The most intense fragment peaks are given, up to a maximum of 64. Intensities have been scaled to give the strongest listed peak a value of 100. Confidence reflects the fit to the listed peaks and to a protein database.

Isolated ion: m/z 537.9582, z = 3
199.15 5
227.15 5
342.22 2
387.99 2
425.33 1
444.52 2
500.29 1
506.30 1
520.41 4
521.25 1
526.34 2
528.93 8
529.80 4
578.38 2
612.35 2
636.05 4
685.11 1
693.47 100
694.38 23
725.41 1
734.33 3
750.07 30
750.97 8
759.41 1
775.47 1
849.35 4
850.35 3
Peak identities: 725.41 is y7 | 636.05 is y12++ | 693.47 is y13++ | 750.07 is y14++ | 227.15 is b2 | 199.15 is a2
Likeliest peptide: ILDDSTLEISGHAIK
Probability: 90%
Modified residues: none | Chemical formula: C70H118N18O25 | Theoretical neutral mass: 1610.8516 Da | Intensity explained: 66% | Bond coverage: 4 of 14 | Source protein: Glyceraldehyde-3-phosphate dehydrogenase (KP509_13G026600, A0A8T2TGG8) | Protein's organism: Ceratopteris richardii | Residues whose order the peaks leave open: D4-E8, I9-K15

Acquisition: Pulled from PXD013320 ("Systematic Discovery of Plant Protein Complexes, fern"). Biological source: Ceratopteris richardii. The sample: run type: fraction series; material: frond extract; extract: native extract, size exclusion chromatography. Protease for the digest: trypsin. Note that the instrument was Orbitrap Fusion. Expect fragment mass errors of up to 0.5 m/z.